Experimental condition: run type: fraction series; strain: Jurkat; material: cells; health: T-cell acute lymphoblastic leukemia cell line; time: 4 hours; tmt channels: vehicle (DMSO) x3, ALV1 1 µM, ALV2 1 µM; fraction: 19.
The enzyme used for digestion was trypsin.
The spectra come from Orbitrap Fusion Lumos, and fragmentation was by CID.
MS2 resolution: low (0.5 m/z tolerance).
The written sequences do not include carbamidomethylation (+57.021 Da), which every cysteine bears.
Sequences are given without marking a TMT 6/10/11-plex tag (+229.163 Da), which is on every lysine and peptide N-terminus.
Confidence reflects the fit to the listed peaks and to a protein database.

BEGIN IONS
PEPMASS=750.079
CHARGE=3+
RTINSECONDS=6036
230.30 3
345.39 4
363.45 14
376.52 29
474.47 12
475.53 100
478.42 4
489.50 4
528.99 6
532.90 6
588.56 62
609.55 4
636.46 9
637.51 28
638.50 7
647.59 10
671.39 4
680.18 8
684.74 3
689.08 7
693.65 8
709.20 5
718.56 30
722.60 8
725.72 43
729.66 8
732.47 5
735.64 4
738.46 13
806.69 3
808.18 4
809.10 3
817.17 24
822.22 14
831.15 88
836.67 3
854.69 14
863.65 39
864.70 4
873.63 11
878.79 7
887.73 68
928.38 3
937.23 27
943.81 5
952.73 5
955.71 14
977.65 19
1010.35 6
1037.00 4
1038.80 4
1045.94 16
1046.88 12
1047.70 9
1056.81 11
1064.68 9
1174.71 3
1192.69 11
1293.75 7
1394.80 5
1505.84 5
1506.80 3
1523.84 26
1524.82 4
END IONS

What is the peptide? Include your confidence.
DEYLINSQTTEHIVK (0.99)

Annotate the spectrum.
b1 345.39
y4++ 363.45
y1 376.52
b2 474.47
y2 475.53
y6++ 478.42
y7++ 528.99
b7++ 532.90
y3 588.56
a3 609.55
y9++ 636.46
b3 637.51
b9++ 647.59
y10-H2O++ 684.74
b10-H2O++ 689.08
y10++ 693.65
a4 722.60
y4 725.72
b4-H2O 732.47
y12++ 806.69
b12-H2O++ 822.22
b12++ 831.15
y5-H2O 836.67
y5 854.69
b5 863.65
b5 13C 864.70
b13-H2O++ 878.79
b13++ 887.73
b14++ 937.23
y14-H2O++ 943.81
y14++ 952.73
y6 955.71
b6 977.65
y7-H2O 1038.80
y7 1056.81
b7 1064.68
b8-H2O 1174.71
b8 1192.69
b9 1293.75
b10 1394.80
b11-H2O 1505.84
b11-H2O 13C 1506.80
b11 1523.84
b11 13C 1524.82

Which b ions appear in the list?
b1, b2, b3, b5, b6, b7, b8, b9, b10, b11, b12, b13 and b14.

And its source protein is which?
Isoleucine--tRNA ligase, mitochondrial (IARS2, Q9NSE4), residues 541 to 555.

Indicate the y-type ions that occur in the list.
y1, y2, y3, y4, y5, y6, y7, y9, y10, y12 and y14.